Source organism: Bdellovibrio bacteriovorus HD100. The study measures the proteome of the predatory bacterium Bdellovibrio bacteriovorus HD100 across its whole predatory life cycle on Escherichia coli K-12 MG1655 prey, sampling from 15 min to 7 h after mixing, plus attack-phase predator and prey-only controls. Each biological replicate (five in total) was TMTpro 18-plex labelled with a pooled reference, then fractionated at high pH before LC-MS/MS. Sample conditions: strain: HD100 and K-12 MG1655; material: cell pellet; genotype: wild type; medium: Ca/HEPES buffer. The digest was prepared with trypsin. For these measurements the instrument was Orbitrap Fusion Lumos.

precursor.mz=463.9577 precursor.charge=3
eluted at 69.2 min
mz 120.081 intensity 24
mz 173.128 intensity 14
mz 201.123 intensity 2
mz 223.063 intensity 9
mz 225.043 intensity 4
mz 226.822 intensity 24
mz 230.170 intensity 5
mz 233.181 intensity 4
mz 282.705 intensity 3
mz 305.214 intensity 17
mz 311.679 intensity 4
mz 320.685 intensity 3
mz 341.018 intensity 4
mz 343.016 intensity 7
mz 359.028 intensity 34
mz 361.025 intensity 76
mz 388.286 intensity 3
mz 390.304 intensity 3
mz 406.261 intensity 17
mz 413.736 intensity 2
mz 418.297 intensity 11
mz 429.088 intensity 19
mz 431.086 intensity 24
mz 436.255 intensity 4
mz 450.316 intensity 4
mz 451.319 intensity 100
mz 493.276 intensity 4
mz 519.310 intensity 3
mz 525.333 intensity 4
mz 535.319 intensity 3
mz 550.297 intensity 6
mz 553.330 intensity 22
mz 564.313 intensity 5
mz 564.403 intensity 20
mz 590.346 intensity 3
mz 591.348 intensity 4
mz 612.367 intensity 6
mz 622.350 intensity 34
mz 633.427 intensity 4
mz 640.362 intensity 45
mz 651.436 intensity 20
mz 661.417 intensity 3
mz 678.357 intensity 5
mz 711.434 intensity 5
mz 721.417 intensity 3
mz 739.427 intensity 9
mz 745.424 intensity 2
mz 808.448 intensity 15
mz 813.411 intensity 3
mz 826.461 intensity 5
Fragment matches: 451.319 (y1), 564.403 (y2), 282.705 (y2++), 651.436 (y3), 406.261 (b1), 553.330 (b2), 640.362 (b3), 739.427 (b4), 826.461 (b5), 633.427 (y3-H2O), 535.319 (b2-H2O), 622.350 (b3-H2O), 721.417 (b4-H2O), 808.448 (b5-H2O), 525.333 (a2), 612.367 (a3), 711.434 (a4), 173.128 (internal SL-CO), 201.123 (internal SL), 120.081 (imm. F), 305.214 (intact tag)
Peptide matches: {"[+304.2071]-TFSVSLK[+304.2071]": "very strong, 99%"}
Formula: C52[13C]14H110N10[15N]4O17
Matched intensity: 57%
Backbone bonds with an ion: 6 of 6
Protein match: Cell shape-determining protein MreC (mreC, Q6MKE1)
Protein positions: 283-289
Species: Bdellovibrio bacteriovorus
Residues whose order the peaks leave open: none